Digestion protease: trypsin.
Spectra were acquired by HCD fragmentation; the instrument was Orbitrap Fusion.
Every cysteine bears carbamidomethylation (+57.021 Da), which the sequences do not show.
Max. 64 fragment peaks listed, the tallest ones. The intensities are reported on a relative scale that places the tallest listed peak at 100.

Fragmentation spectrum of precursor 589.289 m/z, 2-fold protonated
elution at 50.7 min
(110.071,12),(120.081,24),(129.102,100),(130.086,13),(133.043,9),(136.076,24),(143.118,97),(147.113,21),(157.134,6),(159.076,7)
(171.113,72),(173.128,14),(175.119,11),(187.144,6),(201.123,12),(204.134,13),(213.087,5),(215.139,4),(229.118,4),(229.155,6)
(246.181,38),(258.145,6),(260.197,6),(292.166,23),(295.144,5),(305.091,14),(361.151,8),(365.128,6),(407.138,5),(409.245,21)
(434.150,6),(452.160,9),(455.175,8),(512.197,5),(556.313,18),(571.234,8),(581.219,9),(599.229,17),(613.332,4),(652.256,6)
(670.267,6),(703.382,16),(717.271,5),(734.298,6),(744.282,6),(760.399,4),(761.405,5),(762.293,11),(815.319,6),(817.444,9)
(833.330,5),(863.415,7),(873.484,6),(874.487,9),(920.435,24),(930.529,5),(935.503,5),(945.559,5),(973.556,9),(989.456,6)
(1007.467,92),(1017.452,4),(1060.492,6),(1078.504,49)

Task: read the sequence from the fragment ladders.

Taking the precursor at m/z 589.289 with its charge of 2+, we get a neutral mass of 1176.563 Da.

y ions read from the C-terminal end; the starting point is water plus a proton (19.018):
y2 246.181: +227.163 = a gap that fits K + V (order open)
y3 409.245: +163.064 = Y
y4 556.313: +147.068 = F
y5 703.382: +147.069 = F
y6 863.415: +160.033 = C(+57.02)
y7 920.435: +57.020 = G
y8 1007.467: +87.032 = S
y9 1078.504: +71.037 = A
Gap from the last y ion to MH+: 99.07 = V

b series, N-terminal end first, starting from the mass of a proton (1.007):
b2 171.113: +170.106 = a gap that fits A + V, or G + L/I (order open)
b3 258.145: +87.032 = S
b? 1060.492: +802.347 = residues left unassigned
From the final b ion to the full peptide (MH+, water subtracted): 99.07 = V

b 1060.492 plus y 246.181 differs from the neutral mass plus two protons by 128.09 = K

For the matched peptide, VASGCFFYKV, the calculated mass is 1176.564 Da.

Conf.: high
Peaks accounted for: y2 = 246.181 | y3 = 409.245 | y4 = 556.313 | y5 = 703.382 | y6 = 863.415 | y7 = 920.435 | y8 = 1007.467 | y9 = 1078.504 | b2 = 171.113 | b3 = 258.145 | b9 = 1060.492 | y2-NH3 = 229.155 | y8-H2O = 989.456 | a2 = 143.118 | internal AS = 159.076 | internal YK = 292.166 | internal FF = 295.144 | internal SGC = 305.091 | internal GCF = 365.128 | internal SGCF = 452.160 | internal CFF = 455.175 | internal GCFF = 512.197 | imm F = 120.081 | imm C(cam) = 133.043 | imm Y = 136.076